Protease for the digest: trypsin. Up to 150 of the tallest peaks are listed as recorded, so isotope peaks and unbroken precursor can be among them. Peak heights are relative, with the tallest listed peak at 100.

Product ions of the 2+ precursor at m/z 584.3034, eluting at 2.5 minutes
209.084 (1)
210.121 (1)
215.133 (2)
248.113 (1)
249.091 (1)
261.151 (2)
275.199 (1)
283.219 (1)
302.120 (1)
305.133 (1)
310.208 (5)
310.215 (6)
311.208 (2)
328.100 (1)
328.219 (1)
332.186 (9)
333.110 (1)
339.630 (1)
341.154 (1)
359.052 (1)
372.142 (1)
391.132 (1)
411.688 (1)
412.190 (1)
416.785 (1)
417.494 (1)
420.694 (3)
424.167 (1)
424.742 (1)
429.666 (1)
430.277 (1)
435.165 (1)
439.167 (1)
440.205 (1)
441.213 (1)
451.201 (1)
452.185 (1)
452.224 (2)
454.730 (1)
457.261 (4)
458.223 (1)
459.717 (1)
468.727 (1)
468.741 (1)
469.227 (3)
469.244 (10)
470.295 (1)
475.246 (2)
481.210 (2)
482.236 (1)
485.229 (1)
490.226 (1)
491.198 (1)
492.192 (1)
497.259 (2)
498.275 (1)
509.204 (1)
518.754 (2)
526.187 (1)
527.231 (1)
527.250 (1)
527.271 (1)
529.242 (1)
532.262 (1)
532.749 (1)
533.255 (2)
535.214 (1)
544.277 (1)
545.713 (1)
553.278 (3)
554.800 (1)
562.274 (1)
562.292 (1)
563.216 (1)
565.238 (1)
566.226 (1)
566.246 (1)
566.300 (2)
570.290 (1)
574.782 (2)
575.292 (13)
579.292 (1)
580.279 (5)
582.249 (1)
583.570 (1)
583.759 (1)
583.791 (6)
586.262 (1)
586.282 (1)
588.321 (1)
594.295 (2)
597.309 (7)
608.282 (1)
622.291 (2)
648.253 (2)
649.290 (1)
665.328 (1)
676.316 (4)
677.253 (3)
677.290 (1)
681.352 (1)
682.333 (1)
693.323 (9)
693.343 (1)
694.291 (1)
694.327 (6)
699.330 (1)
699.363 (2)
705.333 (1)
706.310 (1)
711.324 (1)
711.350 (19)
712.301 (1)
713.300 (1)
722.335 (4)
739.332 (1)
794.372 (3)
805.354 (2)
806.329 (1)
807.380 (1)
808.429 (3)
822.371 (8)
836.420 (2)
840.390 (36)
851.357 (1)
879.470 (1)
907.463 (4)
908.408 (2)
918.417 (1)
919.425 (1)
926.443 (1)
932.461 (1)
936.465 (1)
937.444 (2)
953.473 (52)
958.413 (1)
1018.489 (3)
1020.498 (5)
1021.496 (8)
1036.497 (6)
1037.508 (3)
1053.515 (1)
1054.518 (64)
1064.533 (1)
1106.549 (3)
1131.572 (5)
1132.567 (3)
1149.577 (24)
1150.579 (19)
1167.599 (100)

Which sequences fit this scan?
ITLENQHANK
Confidence: 99%

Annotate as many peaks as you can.
mz,ion
1167.599,precursor
1054.518,y9
953.473,y8
840.390,y7
711.350,y6
575.292,precursor-18^2
469.244,y4
332.186,y3
1021.496,b9
822.371,y7-18
597.309,y5
310.215,b3-18
1036.497,y9-18
580.279,y5-17
907.463,b8
457.261,b4
420.694,y7^2
1037.508,y9-18 13C
808.429,a7
836.420,b7
518.754,y9-18^2
452.224,y4-17
699.363,b6
261.151,y2
509.204,ENQH internal
468.727,y8-17^2
485.229,LENQ internal
411.688,y7-18^2
681.352,b6-18
458.223,TLEN internal
328.219,b3
682.333,b6-17
412.190,y7-18^2 13C
451.201,NQHA internal

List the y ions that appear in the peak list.
y2, y3, y4, y5, y6, y7, y8 and y9.